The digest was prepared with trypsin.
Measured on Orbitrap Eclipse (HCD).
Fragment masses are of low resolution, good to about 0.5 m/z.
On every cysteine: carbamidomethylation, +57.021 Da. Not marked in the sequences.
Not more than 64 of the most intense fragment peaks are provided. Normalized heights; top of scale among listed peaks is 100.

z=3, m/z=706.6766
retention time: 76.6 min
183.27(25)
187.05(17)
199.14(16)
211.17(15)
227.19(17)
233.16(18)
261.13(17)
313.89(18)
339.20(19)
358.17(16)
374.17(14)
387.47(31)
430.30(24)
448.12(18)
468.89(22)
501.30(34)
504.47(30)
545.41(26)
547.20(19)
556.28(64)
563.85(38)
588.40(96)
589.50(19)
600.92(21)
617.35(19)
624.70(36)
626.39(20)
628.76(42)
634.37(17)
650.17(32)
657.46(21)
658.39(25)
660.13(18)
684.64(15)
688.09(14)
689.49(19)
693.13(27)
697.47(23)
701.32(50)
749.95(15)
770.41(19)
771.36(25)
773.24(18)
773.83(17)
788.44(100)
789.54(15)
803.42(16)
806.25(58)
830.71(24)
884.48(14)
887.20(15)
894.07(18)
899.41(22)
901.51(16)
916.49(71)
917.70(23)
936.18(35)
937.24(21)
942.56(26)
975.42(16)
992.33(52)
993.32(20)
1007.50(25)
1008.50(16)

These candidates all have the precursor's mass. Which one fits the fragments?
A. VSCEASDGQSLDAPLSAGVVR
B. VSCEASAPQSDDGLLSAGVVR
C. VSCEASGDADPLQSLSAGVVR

C fits best. b and y ions matched in the spectrum: 8 for A, 8 for B and 12 for C.

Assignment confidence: high
Fragment assignments: 187.05: b2, 430.30: y4, 448.12: a4, 501.30: y5, 545.41: b11 2+, 547.20: b5, 563.85: y11 2+, 588.40: y6, 589.50: y6 iso1, 634.37: b6, 701.32: y7, 770.41: y8-H2O, 788.44: y8, 789.54: y8 iso1, 806.25: b8, 916.49: y9, 992.33: b10, 993.32: b10 iso1